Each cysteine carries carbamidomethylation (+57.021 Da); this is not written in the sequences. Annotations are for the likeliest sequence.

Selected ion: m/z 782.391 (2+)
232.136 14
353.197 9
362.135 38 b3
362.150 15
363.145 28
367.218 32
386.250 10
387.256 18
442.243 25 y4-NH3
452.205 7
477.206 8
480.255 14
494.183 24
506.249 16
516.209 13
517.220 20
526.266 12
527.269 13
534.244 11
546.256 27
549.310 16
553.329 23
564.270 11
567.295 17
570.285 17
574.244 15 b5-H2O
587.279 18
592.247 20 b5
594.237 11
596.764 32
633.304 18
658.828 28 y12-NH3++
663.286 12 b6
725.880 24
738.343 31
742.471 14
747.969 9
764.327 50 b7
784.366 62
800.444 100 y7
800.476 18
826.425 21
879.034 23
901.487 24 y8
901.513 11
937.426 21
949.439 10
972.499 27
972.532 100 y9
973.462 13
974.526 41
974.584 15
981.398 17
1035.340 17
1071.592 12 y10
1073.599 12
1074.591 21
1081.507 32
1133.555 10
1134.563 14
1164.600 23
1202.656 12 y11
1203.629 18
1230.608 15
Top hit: TEMMVATPIMQGVR
Reliability: 0.90
Modified residues: none; Calculated monoisotopic mass: 1562.7619 Da; Matched intensity: 31%; Backbone bonds with an ion: 5 of 13; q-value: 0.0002; Source protein: Glutathione S-transferase (CCNA_02170, A0A0H3CBC9); Taxon: Caulobacter vibrioides

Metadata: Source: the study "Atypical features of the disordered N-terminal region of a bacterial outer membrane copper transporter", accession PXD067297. The biological material was derived from Caulobacter vibrioides NA1000. Conditions of this sample: strain: NA1000; medium: PYE. For digestion, trypsin was used. Which instrument? timsTOF Pro.